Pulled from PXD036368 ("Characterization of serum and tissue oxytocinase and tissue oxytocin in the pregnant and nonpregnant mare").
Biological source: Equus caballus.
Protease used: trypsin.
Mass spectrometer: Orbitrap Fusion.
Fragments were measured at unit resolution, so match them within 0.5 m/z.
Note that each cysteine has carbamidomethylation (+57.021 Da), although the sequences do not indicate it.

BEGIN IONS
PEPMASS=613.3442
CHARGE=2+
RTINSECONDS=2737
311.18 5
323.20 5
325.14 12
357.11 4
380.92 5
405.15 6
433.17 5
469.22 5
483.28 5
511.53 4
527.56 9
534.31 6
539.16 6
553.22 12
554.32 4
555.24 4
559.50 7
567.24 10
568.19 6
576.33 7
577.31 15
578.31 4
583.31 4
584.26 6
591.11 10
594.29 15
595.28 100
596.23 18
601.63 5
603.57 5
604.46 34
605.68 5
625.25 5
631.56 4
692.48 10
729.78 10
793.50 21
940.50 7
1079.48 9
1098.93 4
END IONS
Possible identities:
* GDLFTATFLIK (very high, 99%)
Monoisotopic mass: 1224.6754 Da | Matched intensity: 30% | Bonds covered: 6 of 10 | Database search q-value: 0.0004 | Protein's organism: Equus caballus | Neutral mass: 1224.674 Da
Ion assignments:
- 311.18: y5(2+)
- 405.15: a4
- 433.17: b4
- 527.56: y9(2+)
- 534.31: b5
- 577.31: a6
- 604.46: prec-18(2+)
- 692.48: y6
- 793.50: y7
- 940.50: y8
- 1079.48: b10